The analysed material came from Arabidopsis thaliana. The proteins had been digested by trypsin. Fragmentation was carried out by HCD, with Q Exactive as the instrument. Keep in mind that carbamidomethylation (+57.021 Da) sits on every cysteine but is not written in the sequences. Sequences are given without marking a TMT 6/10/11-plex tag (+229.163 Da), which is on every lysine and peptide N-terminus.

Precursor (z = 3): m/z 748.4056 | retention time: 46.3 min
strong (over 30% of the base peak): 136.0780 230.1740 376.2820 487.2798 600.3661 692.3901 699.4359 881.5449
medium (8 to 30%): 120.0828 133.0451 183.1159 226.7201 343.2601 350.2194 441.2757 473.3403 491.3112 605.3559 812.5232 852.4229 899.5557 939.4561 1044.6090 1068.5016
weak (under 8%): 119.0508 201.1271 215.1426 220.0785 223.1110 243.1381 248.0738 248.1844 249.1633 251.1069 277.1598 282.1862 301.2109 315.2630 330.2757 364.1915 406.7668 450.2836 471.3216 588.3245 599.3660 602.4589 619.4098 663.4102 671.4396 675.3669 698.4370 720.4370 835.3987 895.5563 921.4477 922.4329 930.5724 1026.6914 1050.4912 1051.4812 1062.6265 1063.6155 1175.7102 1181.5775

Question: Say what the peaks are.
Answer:
376.2820	y1 +K
491.3112	y2 +D
605.3559	y3 +N
692.3901	y4 +S
852.4229	y5 +C
939.4561	y6 +S
1068.5016	y7 +E
1181.5775	y8 +L
301.2109	b1 +A
487.2798	b3 +AD
600.3661	b4 +L
699.4359	b5 +V
812.5232	b6 +I
899.5557	b7 +S
1062.6265	b8 +Y
1175.7102	b9 +L
588.3245	y3-17
675.3669	y4-17
835.3987	y5-17
921.4477	y6-18
922.4329	y6-17
1050.4912	y7-18
1051.4812	y7-17
881.5449	b7-18
1044.6090	b8-18
671.4396	a5
183.1159	int IS-18
201.1271	int IS
215.1426	int LE-28
220.0785	int SC-28
223.1110	int SY-28
243.1381	int LE
248.0738	int SC
249.1633	int YL-28
251.1069	int SY
277.1598	int YL
364.1915	int ISY
441.2757	int DLVI
133.0451	imm. C(cam)
136.0780	imm. Y
230.1740	tag ion
1063.6155	b8 13C

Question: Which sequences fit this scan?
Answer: AADLVISYLESCSNDK (prob. 99%)

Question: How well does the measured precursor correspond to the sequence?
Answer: m/z (calc) = 748.3925; error = +17.5 ppm.

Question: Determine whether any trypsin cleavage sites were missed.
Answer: Zero missed sites.

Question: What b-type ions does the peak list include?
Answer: b1, b3, b4, b5, b6, b7, b8 and b9.